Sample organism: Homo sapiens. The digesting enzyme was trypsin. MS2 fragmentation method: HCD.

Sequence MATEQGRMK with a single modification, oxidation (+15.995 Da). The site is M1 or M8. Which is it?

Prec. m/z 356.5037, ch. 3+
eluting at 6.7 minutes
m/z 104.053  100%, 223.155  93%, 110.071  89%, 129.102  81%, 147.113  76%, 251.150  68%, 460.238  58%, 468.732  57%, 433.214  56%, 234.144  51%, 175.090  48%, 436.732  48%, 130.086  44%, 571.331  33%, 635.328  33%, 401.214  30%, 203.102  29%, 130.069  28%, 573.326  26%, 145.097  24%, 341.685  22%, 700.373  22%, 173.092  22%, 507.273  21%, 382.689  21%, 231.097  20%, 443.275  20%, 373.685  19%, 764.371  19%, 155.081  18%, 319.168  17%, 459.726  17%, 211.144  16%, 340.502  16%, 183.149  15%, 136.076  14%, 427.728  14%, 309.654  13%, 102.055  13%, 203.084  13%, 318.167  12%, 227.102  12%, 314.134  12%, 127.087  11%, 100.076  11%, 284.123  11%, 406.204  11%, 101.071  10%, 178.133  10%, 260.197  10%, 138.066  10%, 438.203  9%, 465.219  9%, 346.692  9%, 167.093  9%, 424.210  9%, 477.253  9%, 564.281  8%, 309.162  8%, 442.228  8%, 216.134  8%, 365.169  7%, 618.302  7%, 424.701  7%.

Modification site M8, peptide MATEQGRM[Oxidation]K. The ions y7++ at 433.214, y8++ at 468.732 and y5 at 635.328 fit M8 and not M1.

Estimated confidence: almost certain, 99%
Fragment annotation: 104.053 is imm(M), 129.102 is y1-H2O, 147.113 is y1, 468.732 is y8++, 433.214 is y7++, 175.090 is a2, 436.732 is y8-CH4SO++, 130.086 is y1-NH3, 571.331 is y5-CH4SO, 635.328 is y5, 401.214 is y7-CH4SO++, 700.373 is y6-CH4SO, 507.273 is y4, 382.689 is y6++, 373.685 is y6-H2O++, 764.371 is y6, 459.726 is y8-H2O++, 309.654 is y5-NH3++, 102.055 is imm(E), 203.084 is b2, 318.167 is y5++, 101.071 is imm(Q), 424.210 is y7-H2O++, 618.302 is y5-NH3, 424.701 is y7-NH3++